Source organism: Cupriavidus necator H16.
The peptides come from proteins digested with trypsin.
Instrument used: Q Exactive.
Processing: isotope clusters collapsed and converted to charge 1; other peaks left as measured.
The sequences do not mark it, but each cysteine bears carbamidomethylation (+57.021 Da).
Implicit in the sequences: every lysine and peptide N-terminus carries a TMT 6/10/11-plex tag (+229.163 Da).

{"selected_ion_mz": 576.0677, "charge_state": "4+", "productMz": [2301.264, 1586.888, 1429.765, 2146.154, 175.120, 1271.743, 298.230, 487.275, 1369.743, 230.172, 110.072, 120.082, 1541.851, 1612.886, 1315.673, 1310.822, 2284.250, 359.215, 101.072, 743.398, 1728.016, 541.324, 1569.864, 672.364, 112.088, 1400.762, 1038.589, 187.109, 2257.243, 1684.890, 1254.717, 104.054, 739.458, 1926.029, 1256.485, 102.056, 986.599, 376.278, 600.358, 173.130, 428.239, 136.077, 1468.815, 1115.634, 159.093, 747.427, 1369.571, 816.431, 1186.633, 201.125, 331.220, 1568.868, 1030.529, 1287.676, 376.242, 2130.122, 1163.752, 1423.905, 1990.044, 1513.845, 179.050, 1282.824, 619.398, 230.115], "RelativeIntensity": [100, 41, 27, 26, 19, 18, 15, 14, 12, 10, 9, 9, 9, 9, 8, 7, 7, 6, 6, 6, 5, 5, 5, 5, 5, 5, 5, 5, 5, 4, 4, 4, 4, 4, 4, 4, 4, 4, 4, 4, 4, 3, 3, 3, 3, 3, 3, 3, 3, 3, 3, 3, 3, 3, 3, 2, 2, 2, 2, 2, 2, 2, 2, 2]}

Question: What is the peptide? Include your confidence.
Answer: EQIDTVDRELLAMLNRR, 0.99

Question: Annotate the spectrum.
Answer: y1 +R at 175.120 | y2 +R at 331.220 | y8 at 986.599 | y9 +E at 1115.634 | y10 +R at 1271.743 | y13 +TVD at 1586.888 | b1 +E at 359.215 | b2 +Q at 487.275 | b3 +I at 600.358 | b5 +DT at 816.431 | b7 +VD at 1030.529 | b8 +R at 1186.633 | b9 +E at 1315.673 | b11 +LL at 1541.851 | b12 +A at 1612.886 | y3-NH3 at 428.239 | y4-NH3 at 541.324 | y5-NH3 at 672.364 | y6-NH3 at 743.398 | y10-NH3 at 1254.717 | y11-NH3 at 1369.743 | y12-NH3 at 1468.815 | y13-H2O at 1568.868 | y13-NH3 at 1569.864 | y14-NH3 at 1684.890 | y16-NH3 at 1926.029 | a9 at 1287.676 | a11 at 1513.845 | parent at 2301.264 | TV-CO internal at 173.130 | TV internal at 201.125 | imm. Q at 101.072 | imm. E at 102.056 | imm. M at 104.054 | imm. R-NH3 at 112.088 | cleaved tag at 230.172